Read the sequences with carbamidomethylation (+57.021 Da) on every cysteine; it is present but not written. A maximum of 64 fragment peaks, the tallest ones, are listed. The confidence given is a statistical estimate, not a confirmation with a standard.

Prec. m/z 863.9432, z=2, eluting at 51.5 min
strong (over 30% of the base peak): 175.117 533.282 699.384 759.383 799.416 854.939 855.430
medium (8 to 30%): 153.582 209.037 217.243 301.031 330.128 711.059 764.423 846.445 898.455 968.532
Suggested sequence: EAEAANLIRPEAVGMR (confidence 90%)
Modified residues: none
Calculated mass: 1725.8832 Da
Intensity explained: 75%
Bonds covered: 5 of 15
From protein: NADH-quinone oxidoreductase subunit F (nuoF, A0A0K2G7R9)
Location: 419-434
Protein's organism: Nitrospira moscoviensis
Order not shown by the fragments: A2-E3, A4-R9, P10-E11, A12-M15
Explained peaks:
mz,ion
175.117,y1
330.128,b3
533.282,y5
699.384,y13²⁺
759.383,y7
799.416,y15²⁺
854.939,p-H2O²⁺
855.430,p-NH3²⁺
898.455,y8-NH3
968.532,b9

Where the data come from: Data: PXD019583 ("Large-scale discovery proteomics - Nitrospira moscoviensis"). The sample under study is from Nitrospira moscoviensis. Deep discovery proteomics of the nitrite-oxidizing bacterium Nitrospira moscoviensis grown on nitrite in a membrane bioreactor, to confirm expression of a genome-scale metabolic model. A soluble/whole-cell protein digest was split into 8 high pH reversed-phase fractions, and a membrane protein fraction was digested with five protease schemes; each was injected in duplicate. Sample details: run type: fraction series; strain: M-1; genome: NZ_CP011801.1; material: cells; medium: NOB mineral salts medium with nitrite; setting: membrane bioreactor, steady state; extract: soluble protein fraction, high pH reversed-phase fractionated; fraction: high pH fraction 4. The proteins were cleaved with trypsin. Data acquired on Q Exactive.